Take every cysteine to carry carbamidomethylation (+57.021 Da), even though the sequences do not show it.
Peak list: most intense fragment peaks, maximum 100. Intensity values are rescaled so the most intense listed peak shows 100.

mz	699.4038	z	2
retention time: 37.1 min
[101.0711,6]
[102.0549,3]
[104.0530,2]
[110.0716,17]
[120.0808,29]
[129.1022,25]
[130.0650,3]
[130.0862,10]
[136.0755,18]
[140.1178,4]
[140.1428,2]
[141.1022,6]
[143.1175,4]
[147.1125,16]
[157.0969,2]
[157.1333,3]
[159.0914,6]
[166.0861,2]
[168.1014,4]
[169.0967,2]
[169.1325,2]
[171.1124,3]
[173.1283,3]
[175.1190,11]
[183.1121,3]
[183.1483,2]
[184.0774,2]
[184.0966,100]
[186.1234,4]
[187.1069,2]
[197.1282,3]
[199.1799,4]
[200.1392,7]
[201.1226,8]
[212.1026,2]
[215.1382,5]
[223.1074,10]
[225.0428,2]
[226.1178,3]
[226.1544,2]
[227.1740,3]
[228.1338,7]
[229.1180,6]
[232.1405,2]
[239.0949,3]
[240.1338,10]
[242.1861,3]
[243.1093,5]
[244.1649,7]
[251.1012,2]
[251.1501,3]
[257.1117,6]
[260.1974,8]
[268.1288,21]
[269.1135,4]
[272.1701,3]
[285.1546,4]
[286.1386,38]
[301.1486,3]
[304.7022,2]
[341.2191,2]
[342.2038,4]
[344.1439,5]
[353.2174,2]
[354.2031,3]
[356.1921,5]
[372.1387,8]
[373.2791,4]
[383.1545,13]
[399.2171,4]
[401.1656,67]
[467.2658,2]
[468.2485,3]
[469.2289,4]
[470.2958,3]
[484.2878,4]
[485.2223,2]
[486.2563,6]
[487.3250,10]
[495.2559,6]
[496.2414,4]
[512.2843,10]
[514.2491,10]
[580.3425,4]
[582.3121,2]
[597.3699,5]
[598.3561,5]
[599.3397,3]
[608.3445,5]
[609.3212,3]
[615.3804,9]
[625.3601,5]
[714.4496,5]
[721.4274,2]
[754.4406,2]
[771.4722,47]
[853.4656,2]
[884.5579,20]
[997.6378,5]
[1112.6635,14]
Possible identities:
1. GK[+100.0160]DLIGVQNLLK (confidence 99%)
Mods: succinylation on K2
Calculated monoisotopic mass: 1396.7926 Da
Explained intensity: 47%
Cleavages seen: 10 of 11
Fragment matches:
| m/z | ion |
|---|---|
| 147.1125 | y1 +K |
| 260.1974 | y2 +L |
| 373.2791 | y3 +L |
| 487.3250 | y4 +N |
| 615.3804 | y5 +Q |
| 714.4496 | y6 +V |
| 771.4722 | y7 +G |
| 884.5579 | y8 +I |
| 997.6378 | y9 +L |
| 1112.6635 | y10 +D |
| 286.1386 | b2 +GK[+100.0160] |
| 401.1656 | b3 +D |
| 514.2491 | b4 +L |
| 129.1022 | y1-18 |
| 130.0862 | y1-17 |
| 242.1861 | y2-18 |
| 470.2958 | y4-17 |
| 598.3561 | y5-17 |
| 754.4406 | y7-17 |
| 268.1288 | b2-18 |
| 269.1135 | b2-17 |
| 383.1545 | b3-18 |
| 496.2414 | b4-18 |
| 609.3212 | b5-18 |
| 486.2563 | a4 |
| 285.1546 | internal-GVQ |
| 341.2191 | internal-NLL |
| 342.2038 | internal-DLI |
| 356.1921 | internal-QNL |
| 101.0711 | immonium Q |

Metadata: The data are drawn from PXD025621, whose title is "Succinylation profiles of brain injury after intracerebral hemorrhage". In terms of species, the sample is from Mus musculus. The study asks how lysine succinylation of brain proteins changes after intracerebral hemorrhage in mice. Hemorrhage was induced by collagenase injection into the left striatum, with saline-injected sham controls. Brain tissue was taken 3 days later for label-free quantitative succinylproteomics, with three biological replicates per group. Brain tissue lysed in urea buffer with nicotinamide and trichostatin A, trypsin-digested, succinyllysine peptides enriched with antibody beads, C18 ZipTip desalting; EASY-nLC 1200 reverse-phase gradient, Q Exactive HF(-X) data-dependent HCD, label-free quantification. Sample conditions: strain: C57BL/6; material: brain tissue; treatment: sham (saline injection); time: 3 days after surgery; extract: succinyllysine-enriched peptides. Peptides were generated by digestion with trypsin. The peptide ions were fragmented by HCD; the mass spectrometer was Q Exactive HF.